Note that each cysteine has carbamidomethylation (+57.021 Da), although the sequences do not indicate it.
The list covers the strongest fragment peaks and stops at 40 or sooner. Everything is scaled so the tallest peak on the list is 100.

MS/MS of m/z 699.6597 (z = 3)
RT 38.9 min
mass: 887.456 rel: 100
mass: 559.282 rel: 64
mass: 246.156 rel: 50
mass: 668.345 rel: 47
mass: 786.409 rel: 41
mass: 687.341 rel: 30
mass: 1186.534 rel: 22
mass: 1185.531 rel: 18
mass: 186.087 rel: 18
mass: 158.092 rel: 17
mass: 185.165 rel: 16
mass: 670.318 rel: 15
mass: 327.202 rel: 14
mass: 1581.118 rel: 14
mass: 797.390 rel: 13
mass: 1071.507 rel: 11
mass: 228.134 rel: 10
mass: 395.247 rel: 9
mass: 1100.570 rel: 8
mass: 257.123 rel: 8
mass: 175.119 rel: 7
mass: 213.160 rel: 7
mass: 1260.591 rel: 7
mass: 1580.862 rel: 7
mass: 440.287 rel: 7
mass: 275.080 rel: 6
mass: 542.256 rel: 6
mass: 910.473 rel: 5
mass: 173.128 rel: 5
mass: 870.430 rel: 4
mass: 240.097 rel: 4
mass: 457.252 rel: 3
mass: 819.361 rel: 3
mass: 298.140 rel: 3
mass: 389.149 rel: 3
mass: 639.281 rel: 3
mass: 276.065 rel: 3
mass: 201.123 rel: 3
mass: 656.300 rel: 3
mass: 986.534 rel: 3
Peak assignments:
y1 +R	175.119
y2 +A	246.156
y5 +PTD	559.282
y6 +Q	687.341
y7 +V	786.409
y8 +T	887.456
y9 +V	986.534
y10 +N	1100.570
y11 +C	1260.591
b2 +NA	186.087
b3 +A	257.123
y5-NH3	542.256
y6-NH3	670.318
y8-NH3	870.430
b3-NH3	240.097
b8-H2O	656.300
b9-H2O	819.361
a2	158.092
int VT-CO	173.128
int VT	201.123
int VQ	228.134
int CN	275.080
Peptide call: NAAGSATTYCNVTVQPTDAR 99%
Chemical formula: C85H137N27O33S
Calculated monoisotopic mass: 2095.9593 Da
Likely interfering peptide: VIDCLEPNPNAR (2+, m/z 699.34): b2 213.160, y4 457.252, y6 668.345, y7 797.390, y8 910.473, y10 1185.531

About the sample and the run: The sample was taken from Schistosoma mansoni. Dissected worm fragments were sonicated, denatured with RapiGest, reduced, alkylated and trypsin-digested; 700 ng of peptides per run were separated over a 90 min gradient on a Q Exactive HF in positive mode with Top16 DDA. Sample conditions: material: esophageal fragment of adult worm; time: adult, 45 days after mouse infection. The proteins were cleaved with trypsin. Instrument used: Q Exactive HF.